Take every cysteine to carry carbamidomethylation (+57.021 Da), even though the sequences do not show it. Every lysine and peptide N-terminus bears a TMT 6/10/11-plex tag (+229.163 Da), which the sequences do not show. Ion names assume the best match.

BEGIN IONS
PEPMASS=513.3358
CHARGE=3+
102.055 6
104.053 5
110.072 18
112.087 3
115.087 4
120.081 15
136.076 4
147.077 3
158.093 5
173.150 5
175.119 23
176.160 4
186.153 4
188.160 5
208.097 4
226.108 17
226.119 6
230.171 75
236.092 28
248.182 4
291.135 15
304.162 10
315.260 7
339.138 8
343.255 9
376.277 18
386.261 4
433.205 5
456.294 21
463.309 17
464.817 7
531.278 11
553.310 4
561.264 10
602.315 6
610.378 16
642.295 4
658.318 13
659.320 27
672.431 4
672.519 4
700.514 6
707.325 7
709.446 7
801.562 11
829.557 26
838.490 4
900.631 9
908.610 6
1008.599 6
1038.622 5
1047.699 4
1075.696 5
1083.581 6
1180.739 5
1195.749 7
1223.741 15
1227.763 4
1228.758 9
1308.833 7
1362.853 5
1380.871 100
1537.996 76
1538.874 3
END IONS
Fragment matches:
* 376.277 = y1 +K
* 463.309 = y2 +S
* 610.378 = y3 +F
* 709.446 = y4 +V
* 838.490 = y5 +E
* 1195.749 = y6 +K
* 343.255 = b1 +L
* 700.514 = b2 +K
* 829.557 = b3 +E
* 464.817 = b4(2+) +V
* 1075.696 = b5 +F
* 315.260 = a1
* 672.519 = a2
* 801.562 = a3
* 1047.699 = a5
* 1537.996 = precursor
* 102.055 = imm E
* 120.081 = imm F
* 230.171 = cleaved tag
Likeliest peptide: LKEVFSK [almost certain, 99%]
Modifications: only the fixed ones
Elemental formula: C64[13C]12H127N12[15N]3O17
Intensity explained: 40%
Bonds covered: 6 of 6
Taxon: Homo sapiens
Neutral mass: 1536.986 Da
Stretches of unproven order: none

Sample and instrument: Taxon: Homo sapiens. Conditions of this sample: strain: iPSC line with NKX2-1 GFP and SFTPC tdTomato reporters; material: iPSC-derived alveolar epithelial type 2 cells; genotype: doxycycline-inducible KRAS G12D in AAVS1; extract: whole proteome; tmt mix: doxycycline vs vehicle. The peptides result from digestion with trypsin. Note that the instrument was Q Exactive HF-X. These are deconvoluted peaks, so an ion of higher charge, the precursor included, can appear at its 1+ m/z.